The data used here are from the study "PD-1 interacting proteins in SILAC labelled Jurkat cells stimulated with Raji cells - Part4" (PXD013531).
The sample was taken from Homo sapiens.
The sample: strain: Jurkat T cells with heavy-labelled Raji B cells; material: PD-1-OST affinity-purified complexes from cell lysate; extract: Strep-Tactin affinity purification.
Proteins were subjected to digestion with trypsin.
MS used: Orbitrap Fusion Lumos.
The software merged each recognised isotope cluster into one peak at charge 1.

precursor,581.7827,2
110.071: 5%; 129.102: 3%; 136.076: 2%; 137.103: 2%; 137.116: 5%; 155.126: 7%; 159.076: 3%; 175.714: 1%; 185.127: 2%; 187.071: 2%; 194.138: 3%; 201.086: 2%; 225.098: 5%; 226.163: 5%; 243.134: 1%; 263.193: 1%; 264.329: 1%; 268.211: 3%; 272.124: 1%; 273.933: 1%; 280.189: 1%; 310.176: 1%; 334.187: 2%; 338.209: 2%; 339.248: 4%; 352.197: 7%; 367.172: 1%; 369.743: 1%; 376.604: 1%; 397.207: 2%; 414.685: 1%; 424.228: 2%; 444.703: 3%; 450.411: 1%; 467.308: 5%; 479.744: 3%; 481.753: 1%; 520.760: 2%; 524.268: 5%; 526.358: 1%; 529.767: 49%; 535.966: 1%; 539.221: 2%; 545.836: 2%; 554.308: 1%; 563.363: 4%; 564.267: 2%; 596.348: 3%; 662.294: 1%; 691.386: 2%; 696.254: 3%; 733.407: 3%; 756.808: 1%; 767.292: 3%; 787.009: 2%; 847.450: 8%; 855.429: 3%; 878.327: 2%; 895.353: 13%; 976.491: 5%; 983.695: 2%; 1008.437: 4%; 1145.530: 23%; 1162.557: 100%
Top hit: DAENHEAQLK(+8.01) [high, 99%]
Modified residues: a heavy SILAC label on K10
Precursor mass error: +0.2 ppm
Explained intensity: 53%
Protein's organism: Homo sapiens
Measured neutral mass: 1161.551 Da
Fragment ions:
1162.557 precursor
895.353 b8
847.450 y7
155.126 y1
110.071 imm. H
137.116 y1-H2O
467.308 y4
976.491 y8
524.268 y9++
1008.437 b9
733.407 y6
596.348 y5
268.211 y2
767.292 b7
159.076 a2
479.744 y8-H2O++
696.254 b6
187.071 b2
424.228 y7++
878.327 b8-NH3